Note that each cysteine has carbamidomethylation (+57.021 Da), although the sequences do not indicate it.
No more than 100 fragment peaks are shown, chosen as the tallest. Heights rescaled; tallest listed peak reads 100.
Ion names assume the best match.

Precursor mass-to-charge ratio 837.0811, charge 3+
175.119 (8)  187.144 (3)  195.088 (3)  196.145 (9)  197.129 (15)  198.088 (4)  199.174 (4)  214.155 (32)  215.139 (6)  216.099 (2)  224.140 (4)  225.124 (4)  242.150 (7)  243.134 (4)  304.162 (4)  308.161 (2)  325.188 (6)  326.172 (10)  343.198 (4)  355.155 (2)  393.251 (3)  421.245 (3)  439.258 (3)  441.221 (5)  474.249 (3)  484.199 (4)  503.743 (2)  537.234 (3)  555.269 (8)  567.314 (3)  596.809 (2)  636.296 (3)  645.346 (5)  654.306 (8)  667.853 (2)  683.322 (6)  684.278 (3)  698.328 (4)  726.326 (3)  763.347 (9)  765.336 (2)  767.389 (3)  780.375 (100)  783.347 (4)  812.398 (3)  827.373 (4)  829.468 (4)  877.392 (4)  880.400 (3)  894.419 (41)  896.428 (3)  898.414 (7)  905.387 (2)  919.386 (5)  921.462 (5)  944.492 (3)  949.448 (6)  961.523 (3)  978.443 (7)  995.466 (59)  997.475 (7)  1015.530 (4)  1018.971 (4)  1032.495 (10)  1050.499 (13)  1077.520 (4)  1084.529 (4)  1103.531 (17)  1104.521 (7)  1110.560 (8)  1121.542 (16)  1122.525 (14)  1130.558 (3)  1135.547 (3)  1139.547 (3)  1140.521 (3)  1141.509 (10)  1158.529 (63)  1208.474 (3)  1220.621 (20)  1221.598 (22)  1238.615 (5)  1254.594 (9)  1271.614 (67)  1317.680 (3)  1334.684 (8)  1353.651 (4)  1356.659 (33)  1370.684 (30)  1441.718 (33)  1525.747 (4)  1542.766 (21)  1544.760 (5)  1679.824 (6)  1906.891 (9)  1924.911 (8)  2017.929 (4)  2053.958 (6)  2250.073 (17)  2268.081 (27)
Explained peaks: 175.119 y1+ +R, 304.162 y2+ +E, 441.221 y3+ +H, 555.269 y4+ +N, 683.322 y5+ +Q, 780.375 y6+ +P, 894.419 y7+ +N, 995.466 y8+ +T, 1158.529 y9+ +Y, 1271.614 y10+ +L, 1370.684 y11+ +V, 1441.718 y12+ +A, 1542.766 y13+ +T, 1679.824 y14+ +H, 1924.911 y17+ +GMG, 2053.958 y18+ +E, 2268.081 y20+ +TL, 242.150 b2+ +QI, 343.198 b3+ +T, 1139.547 b11+, 1238.615 b12+ +V, 1103.531 b20++, 763.347 y6-NH3+, 877.392 y7-NH3+, 978.443 y8-NH3+, 1140.521 y9-H2O+, 1141.509 y9-NH3+, 1254.594 y10-NH3+, 1353.651 y11-NH3+, 1525.747 y13-NH3+, 1906.891 y17-H2O+, 1018.971 y18-NH3++, 2250.073 y20-H2O+, 224.140 b2-H2O+, 225.124 b2-NH3+, 325.188 b3-H2O+, 326.172 b3-NH3+, 439.258 b4-NH3+, 567.314 b5-H2O+, 812.398 b8-H2O+, 949.448 b9-H2O+, 1050.499 b10-H2O+, 1121.542 b11-H2O+, 1122.525 b11-NH3+, 1220.621 b12-H2O+, 1221.598 b12-NH3+, 1334.684 b13-NH3+, 214.155 a2+, 187.144 IT-CO internal, 195.088 GH internal, 197.129 IT-H2O internal, 198.088 TN-H2O internal, 215.139 IT internal, 216.099 TN internal, 243.134 LE internal
Candidates:
  QITLEGMGHTAVLYTNPQNHER, 0.99
Formula: C107H169N33O35S
Explained intensity: 79%
Cleavages seen: 18 of 21
Protein match: Aldehyde-alcohol dehydrogenase (adhE, A0A0B7H3C5)
Precursor neutral mass: 2508.221 Da
Order not shown by the fragments: Q1-I2, G6-G8

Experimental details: The proteins were cleaved with trypsin. Data were collected on Q Exactive.